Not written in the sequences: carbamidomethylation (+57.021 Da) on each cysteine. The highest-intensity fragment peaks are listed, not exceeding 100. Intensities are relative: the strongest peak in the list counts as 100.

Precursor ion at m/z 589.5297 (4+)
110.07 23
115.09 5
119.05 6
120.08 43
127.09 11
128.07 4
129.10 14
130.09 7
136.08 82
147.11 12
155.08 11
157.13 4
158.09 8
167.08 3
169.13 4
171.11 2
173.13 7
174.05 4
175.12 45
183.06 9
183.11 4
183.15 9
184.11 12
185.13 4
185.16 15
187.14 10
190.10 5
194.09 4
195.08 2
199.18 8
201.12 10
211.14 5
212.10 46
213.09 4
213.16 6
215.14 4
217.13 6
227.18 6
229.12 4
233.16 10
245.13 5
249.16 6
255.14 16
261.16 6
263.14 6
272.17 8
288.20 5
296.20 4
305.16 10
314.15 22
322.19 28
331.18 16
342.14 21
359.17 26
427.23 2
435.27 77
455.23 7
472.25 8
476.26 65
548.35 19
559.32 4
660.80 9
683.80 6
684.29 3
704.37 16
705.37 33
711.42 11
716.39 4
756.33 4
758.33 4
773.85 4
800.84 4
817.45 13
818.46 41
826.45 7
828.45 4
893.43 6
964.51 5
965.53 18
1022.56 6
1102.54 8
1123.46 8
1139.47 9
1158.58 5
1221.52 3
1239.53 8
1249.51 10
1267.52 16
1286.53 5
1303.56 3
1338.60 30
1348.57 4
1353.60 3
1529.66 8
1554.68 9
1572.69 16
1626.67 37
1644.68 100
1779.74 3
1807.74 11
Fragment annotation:
* 175.12 = y1 +R
* 322.19 = y2 +F
* 435.27 = y3 +L
* 548.35 = y4 +I
* 711.42 = y5 +Y
* 826.45 = y6 +D
* 1139.47 = b10
* 1267.52 = b11 +Q
* 1529.66 = b13 +VY
* 1644.68 = b14 +D
* 1807.74 = b15 +Y
* 158.09 = y1-NH3
* 305.16 = y2-NH3
* 1249.51 = b11-H2O
* 1348.57 = b12-H2O
* 1626.67 = b14-H2O
* 1239.53 = a11
* 1779.74 = a15
* 120.08 = imm(F)
* 136.08 = imm(Y)
Candidate peptides:
1) ETQYPVAPQSQVYDYILFR, carrying a calcium ion in place of two protons (+37.947 Da) at an undetermined site (confidence 0.40)
2) something else (confidence 0.60)

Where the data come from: Organisms in this study: Spodoptera frugiperda and Trichoplusia ni. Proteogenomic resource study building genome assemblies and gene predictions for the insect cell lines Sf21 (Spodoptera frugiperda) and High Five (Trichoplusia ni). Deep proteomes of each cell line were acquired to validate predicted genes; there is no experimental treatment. The sample: strain: Sf21; material: cells; extract: tryptic peptides, high pH reversed-phase prefractionated; method: MaxQuant Andromeda peak list, HCD FTMS. Proteins were subjected to digestion with trypsin. These are deconvoluted peaks, so an ion of higher charge, the precursor included, can appear at its 1+ m/z.